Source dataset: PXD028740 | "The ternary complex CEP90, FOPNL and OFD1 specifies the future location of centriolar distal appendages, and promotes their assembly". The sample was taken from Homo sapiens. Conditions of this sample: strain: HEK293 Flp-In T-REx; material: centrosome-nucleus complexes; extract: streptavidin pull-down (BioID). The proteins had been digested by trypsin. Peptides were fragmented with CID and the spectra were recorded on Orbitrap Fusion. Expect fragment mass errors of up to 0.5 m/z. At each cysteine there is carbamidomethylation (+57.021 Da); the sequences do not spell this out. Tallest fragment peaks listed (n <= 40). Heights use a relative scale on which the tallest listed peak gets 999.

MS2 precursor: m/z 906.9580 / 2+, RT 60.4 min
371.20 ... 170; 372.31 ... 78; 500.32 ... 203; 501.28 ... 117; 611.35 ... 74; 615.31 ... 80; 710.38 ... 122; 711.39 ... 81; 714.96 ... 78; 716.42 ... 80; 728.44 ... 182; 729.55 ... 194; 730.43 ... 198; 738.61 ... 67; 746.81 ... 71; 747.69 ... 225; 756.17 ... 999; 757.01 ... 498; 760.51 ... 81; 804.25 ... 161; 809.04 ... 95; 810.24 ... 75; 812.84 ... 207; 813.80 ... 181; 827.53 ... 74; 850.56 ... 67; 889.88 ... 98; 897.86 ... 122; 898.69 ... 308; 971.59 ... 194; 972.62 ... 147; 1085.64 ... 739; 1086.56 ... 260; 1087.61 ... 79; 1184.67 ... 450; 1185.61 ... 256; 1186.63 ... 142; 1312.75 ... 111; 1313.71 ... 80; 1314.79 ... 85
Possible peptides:
#1 STNPTQVNGSVIDEPVR - confident
Modified residues: none | Formula: C75H125N23O29 | Share of listed intensity explained: 58% | Cleavages seen: 9 of 16 | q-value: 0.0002 | From protein: Proliferation marker protein Ki-67 (MKI67, P46013) | Protein positions: 65-81 | Neutral mass: 1811.901 Da | Stretches of unproven order: S1-N3, P4-T5, G9-S10, V11-I12, P15-R17
Annotated peaks:
371.20 ... 170 [y3]; 372.31 ... 78 [none]; 500.32 ... 203 [y4]; 501.28 ... 117 [b5]; 611.35 ... 74 [b6-H2O]; 615.31 ... 80 [y5]; 710.38 ... 122 [b7-H2O]; 711.39 ... 81 [none]; 714.96 ... 78 [none]; 716.42 ... 80 [none]; 728.44 ... 182 [y6 or b7]; 729.55 ... 194 [none]; 730.43 ... 198 [none]; 738.61 ... 67 [none]; 746.81 ... 71 [none]; 747.69 ... 225 [none]; 756.17 ... 999 [y14^2]; 757.01 ... 498 [none]; 760.51 ... 81 [none]; 804.25 ... 161 [none]; 809.04 ... 95 [none]; 810.24 ... 75 [none]; 812.84 ... 207 [none]; 813.80 ... 181 [none]; 827.53 ... 74 [y7]; 850.56 ... 67 [none]; 889.88 ... 98 [none]; 897.86 ... 122 [p-H2O^2]; 898.69 ... 308 [none]; 971.59 ... 194 [y9]; 972.62 ... 147 [y9 13C]; 1085.64 ... 739 [y10]; 1086.56 ... 260 [y10 13C]; 1087.61 ... 79 [none]; 1184.67 ... 450 [y11]; 1185.61 ... 256 [y11 13C]; 1186.63 ... 142 [none]; 1312.75 ... 111 [y12]; 1313.71 ... 80 [b13]; 1314.79 ... 85 [none]